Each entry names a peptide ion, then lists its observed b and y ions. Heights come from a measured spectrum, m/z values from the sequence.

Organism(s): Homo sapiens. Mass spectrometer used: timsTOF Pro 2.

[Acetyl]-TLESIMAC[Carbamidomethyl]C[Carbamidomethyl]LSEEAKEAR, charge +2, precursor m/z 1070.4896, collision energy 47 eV
246.156	125	y2
386.192	462	b3
473.224	999	b4
503.294	262	y4
574.331	350	y5
586.308	649	b5
703.373	487	y6
717.349	287	b6
788.386	749	b7
919.448	400	y8
1032.532	562	y9
1192.563	662	y10
1352.593	137	y11
1423.630	687	y12
1554.671	137	y13
1667.755	125	y14

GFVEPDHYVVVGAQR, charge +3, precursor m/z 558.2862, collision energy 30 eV
303.178	347	y2
304.166	559	b3
374.215	184	y3
431.236	794	y4
514.785	340	y9^2+
522.743	418	b9^2+
530.305	999	y5
572.277	191	b10^2+
572.299	411	y10^2+
620.825	758	y11^2+
621.811	609	b11^2+
629.373	539	y6
685.347	588	y12^2+
685.841	354	b13^2+
728.441	439	y7
891.505	425	y8
945.410	85	b8
1028.564	383	y9
1044.479	198	b9
1143.591	120	y10
1240.643	142	y11

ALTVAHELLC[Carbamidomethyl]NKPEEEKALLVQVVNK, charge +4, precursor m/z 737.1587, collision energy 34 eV
261.156	956	y2
286.176	842	b3
360.224	614	y3
456.797	357	y8^2+
459.293	699	y4
556.364	328	y10^2+
587.351	999	y5
685.406	328	y12^2+
686.420	185	y6
722.383	928	b7
724.390	571	b13^2+
798.454	871	y14^2+
799.504	728	y7
835.467	342	b8
912.588	157	y8
917.954	771	b16^2+
948.551	557	b9
982.001	928	b17^2+
983.625	942	y9
1017.520	414	b18^2+
1074.062	728	b19^2+
1108.582	799	b10
1130.604	799	b20^2+
1177.143	342	y20^2+
1222.625	728	b11
1281.191	371	y22^2+
1350.720	714	b12

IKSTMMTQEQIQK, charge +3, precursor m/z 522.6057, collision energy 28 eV
388.255	490	y3
516.314	283	y4
645.357	999	y5
646.323	189	b11^2+
793.395	434	b7
874.463	471	y7

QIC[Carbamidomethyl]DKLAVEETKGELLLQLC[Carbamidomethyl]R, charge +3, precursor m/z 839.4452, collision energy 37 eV
335.150	656	y2
402.181	125	b3
448.234	104	y3
517.208	583	b4
576.292	125	y4
615.355	219	y10^2+
644.316	562	b11^2+
645.302	999	b5
665.879	635	y11^2+
689.376	114	y5
736.874	229	b13^2+
758.387	416	b6
794.922	323	y13^2+
801.396	260	b14^2+
802.460	468	y6
829.424	333	b7
844.456	343	y14^2+
879.975	541	y15^2+
915.544	104	y7
928.492	260	b8
936.517	603	y16^2+
971.022	208	b17^2+
1000.564	947	y17^2+
1044.587	739	y8
1101.609	520	y9
1138.093	489	y19^2+
1229.703	250	y10

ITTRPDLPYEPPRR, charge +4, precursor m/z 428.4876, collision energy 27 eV
263.166	999	y4^2+
409.219	536	y6^2+
428.273	820	y3
457.746	374	y7^2+
472.288	187	b4
514.288	260	y8^2+
525.326	81	y4
620.328	179	y10^2+
654.368	211	y5
684.367	414	b6
817.432	219	y6

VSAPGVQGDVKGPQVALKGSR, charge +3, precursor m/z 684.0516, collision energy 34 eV
319.172	312	y3
412.219	624	b5
447.267	375	y4
478.288	669	y9^2+
506.799	999	y10^2+
511.287	330	b6
560.352	392	y5
570.846	990	y11^2+
620.380	339	y12^2+
631.389	294	y6
639.346	633	b7
660.849	89	b14^2+
677.894	89	y13^2+
706.404	794	y14^2+
710.383	268	b15^2+
730.457	187	y7
770.434	410	y15^2+
819.968	214	y16^2+
848.479	482	y17^2+
897.005	776	y18^2+
932.524	330	y19^2+
955.568	972	y9
976.040	401	y20^2+
1012.590	624	y10
1140.685	375	y11
1239.753	428	y12
1354.780	98	y13